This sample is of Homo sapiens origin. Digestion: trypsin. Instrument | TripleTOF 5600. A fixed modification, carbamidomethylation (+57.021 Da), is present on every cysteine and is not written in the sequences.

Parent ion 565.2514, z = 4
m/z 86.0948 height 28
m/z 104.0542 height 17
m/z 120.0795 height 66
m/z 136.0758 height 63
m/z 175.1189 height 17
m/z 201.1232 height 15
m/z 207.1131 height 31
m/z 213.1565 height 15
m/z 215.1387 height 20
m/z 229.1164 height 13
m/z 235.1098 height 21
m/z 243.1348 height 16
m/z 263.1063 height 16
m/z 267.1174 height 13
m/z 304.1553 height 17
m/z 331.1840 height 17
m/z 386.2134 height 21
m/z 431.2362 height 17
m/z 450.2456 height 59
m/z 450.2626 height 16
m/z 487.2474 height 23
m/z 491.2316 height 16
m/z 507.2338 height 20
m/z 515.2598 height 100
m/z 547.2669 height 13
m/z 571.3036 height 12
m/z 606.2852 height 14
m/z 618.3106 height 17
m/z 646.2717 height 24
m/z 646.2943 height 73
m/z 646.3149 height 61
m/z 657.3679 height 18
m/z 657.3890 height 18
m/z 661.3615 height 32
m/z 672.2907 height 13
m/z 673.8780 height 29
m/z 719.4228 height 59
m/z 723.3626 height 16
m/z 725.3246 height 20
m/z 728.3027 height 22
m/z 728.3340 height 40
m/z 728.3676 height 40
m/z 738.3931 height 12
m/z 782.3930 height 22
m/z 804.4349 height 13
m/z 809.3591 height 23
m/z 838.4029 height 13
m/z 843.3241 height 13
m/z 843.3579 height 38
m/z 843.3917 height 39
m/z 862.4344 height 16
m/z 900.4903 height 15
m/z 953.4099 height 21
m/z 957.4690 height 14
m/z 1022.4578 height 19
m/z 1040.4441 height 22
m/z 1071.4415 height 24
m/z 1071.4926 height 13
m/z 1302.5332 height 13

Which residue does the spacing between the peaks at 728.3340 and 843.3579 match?
The step is 115.0239; aspartate (D) has residue mass 115.0269 and matches it.

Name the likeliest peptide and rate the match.
RSAAEMYGSSFDLDYDFQR
Confidence in the match: 0.99

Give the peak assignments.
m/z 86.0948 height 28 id Imm-L/I
m/z 104.0542 height 17 id Imm-M
m/z 120.0795 height 66 id Imm-F
m/z 136.0758 height 63 id Imm-Y
m/z 175.1189 height 17 id y_1
m/z 201.1232 height 15 id int(DL-CO)
m/z 207.1131 height 31 id n/a
m/z 213.1565 height 15 id n/a
m/z 215.1387 height 20 id n/a
m/z 229.1164 height 13 id int(DL)
m/z 235.1098 height 21 id n/a
m/z 243.1348 height 16 id n/a
m/z 263.1063 height 16 id n/a
m/z 267.1174 height 13 id n/a
m/z 304.1553 height 17 id n/a
m/z 331.1840 height 17 id n/a
m/z 386.2134 height 21 id b_4
m/z 431.2362 height 17 id n/a
m/z 450.2456 height 59 id y_3
m/z 450.2626 height 16 id n/a
m/z 487.2474 height 23 id n/a
m/z 491.2316 height 16 id n/a
m/z 507.2338 height 20 id n/a
m/z 515.2598 height 100 id b_5
m/z 547.2669 height 13 id y_4-H2O
m/z 571.3036 height 12 id n/a
m/z 606.2852 height 14 id n/a
m/z 618.3106 height 17 id n/a
m/z 646.2717 height 24 id n/a
m/z 646.2943 height 73 id b_6
m/z 646.3149 height 61 id n/a
m/z 657.3679 height 18 id n/a
m/z 657.3890 height 18 id n/a
m/z 661.3615 height 32 id n/a
m/z 672.2907 height 13 id n/a
m/z 673.8780 height 29 id n/a
m/z 719.4228 height 59 id n/a
m/z 723.3626 height 16 id n/a
m/z 725.3246 height 20 id y_12²⁺
m/z 728.3027 height 22 id n/a
m/z 728.3340 height 40 id y_5
m/z 728.3676 height 40 id n/a
m/z 738.3931 height 12 id n/a
m/z 782.3930 height 22 id n/a
m/z 804.4349 height 13 id n/a
m/z 809.3591 height 23 id b_7
m/z 838.4029 height 13 id n/a
m/z 843.3241 height 13 id n/a
m/z 843.3579 height 38 id y_6
m/z 843.3917 height 39 id n/a
m/z 862.4344 height 16 id n/a
m/z 900.4903 height 15 id n/a
m/z 953.4099 height 21 id b_9
m/z 957.4690 height 14 id n/a
m/z 1022.4578 height 19 id n/a
m/z 1040.4441 height 22 id b_10
m/z 1071.4415 height 24 id n/a
m/z 1071.4926 height 13 id n/a
m/z 1302.5332 height 13 id b_12

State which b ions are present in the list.
b4, b5, b6, b7, b9, b10 and b12.

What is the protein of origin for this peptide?
Isoform C1 of Heterogeneous nuclear ribonucleoproteins C1/C2 (HNRNPC, P07910-2), residues 99 to 117.

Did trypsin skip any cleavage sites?
1, namely after R1.